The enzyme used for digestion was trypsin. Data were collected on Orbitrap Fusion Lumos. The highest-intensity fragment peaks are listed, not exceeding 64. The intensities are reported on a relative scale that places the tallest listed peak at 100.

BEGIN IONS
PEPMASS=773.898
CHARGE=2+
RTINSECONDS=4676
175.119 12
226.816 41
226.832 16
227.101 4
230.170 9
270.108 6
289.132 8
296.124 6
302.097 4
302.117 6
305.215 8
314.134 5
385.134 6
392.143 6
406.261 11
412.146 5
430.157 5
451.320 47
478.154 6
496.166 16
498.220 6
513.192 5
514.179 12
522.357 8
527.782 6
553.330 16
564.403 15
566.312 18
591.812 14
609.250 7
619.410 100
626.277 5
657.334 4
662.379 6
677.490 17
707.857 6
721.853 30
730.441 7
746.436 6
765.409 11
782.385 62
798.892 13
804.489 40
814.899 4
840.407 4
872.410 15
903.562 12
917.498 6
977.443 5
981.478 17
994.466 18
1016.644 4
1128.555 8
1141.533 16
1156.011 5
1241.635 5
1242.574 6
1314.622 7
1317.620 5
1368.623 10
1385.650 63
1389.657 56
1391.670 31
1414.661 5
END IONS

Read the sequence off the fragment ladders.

From precursor m/z 773.898 and charge 2+, the neutral mass comes to 1545.781 Da.

Start at 19.018 (water plus a proton) and follow the y series from the C-terminus:
y1 175.119: +156.101 = R
y? 566.312: +391.193 = residues not identified by this step
y? 782.385: +216.073 = possibly D + T, or E + S (order not shown)
y? 994.466: +212.081 = possibly D + P (order not shown)
y? 1141.533: +147.067 = F
MH+ exceeds the last y ion by 405.26, corresponding to T with the terminal +304.21

b ions: N-terminus first, starting mass one proton (1.007):
b1 406.261: +405.254 = T with the terminal +304.21
b2 553.330: +147.069 = F
b4 765.409: +212.079 = possibly D + P (order not shown)
b6 981.478: +216.069 = possibly D + T, or E + S (order not shown)
b7 1128.555: +147.077 = F
b8 1241.635: +113.080 = L/I
From the final b ion to the whole peptide (MH+ minus water): 287.14 = possibly M + R, or T + W (order not shown)

Between the cleavages of b 1241.635 and y 175.119, by the precursor mass: 131.04 = M

The steps fix (+304.21)-TF<gap 212.079><gap 216.069>FLMR, where a mass stands for residues that they leave open. L = Leu or Ile.

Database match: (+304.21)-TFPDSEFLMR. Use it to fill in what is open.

212.079 Da is PD, whose residues add up to 212.080.
216.069 Da is SE, whose residues add up to 216.075.
Peptide mass: 1545.782 Da (calculated).

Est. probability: 0.99
Assigned peaks: 175.119 [y(1)], 289.132 [y(2)-NH3], 305.215 [tag ion], 406.261 [b(1)], 553.330 [b(2)], 566.312 [y(4)], 765.409 [b(4)], 782.385 [y(6)], 977.443 [y(8)-NH3], 981.478 [b(6)], 994.466 [y(8)], 1128.555 [b(7)], 1141.533 [y(9)], 1241.635 [b(8)]